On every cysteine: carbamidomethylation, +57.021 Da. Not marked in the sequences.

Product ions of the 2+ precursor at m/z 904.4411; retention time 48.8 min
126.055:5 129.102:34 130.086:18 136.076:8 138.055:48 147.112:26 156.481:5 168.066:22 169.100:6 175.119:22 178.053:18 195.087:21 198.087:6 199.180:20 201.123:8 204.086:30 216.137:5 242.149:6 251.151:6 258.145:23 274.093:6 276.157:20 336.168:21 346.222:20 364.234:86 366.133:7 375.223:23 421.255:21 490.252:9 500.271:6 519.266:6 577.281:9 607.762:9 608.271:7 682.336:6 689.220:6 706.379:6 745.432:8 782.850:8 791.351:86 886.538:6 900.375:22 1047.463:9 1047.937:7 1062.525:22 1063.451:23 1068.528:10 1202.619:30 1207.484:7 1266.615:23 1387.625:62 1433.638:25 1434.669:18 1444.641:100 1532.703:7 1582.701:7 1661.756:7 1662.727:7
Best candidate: LIHGPNLYCYSDVEK (0.99)
Elemental formula: C81H122N20O25S | Mass error: +3.6 ppm | Explained intensity: 64% | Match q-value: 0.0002 | Observed mass: 1806.868 Da | Specificity: one end was not made by the enzyme
Ions assigned: y12 = 1444.64, b3 = 364.23, y13(2+) = 791.35, y11 = 1387.63, y1-H2O = 129.10, y1 = 147.11, b12 = 1433.64, y3 = 375.22, y8 = 1063.45, y2-H2O = 258.15, y7 = 900.38, internal-HG = 195.09, b4 = 421.26, b3-H2O = 346.22, y2 = 276.16, a2 = 199.18, y1-NH3 = 130.09, b9 = 1068.53, y5 = 577.28, y4 = 490.25, immonium Y = 136.08, y13-NH3(2+) = 782.85, b7 = 745.43, b14 = 1661.76, b13 = 1532.70, internal-IH = 251.15

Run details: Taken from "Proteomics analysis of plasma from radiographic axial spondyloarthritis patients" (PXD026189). The origin of the sample is Homo sapiens. Sample conditions: material: depleted plasma; treatment: adalimumab; clinical group: axial spondyloarthritis, non-responder. For digestion, trypsin was used. Measured on Q Exactive HF.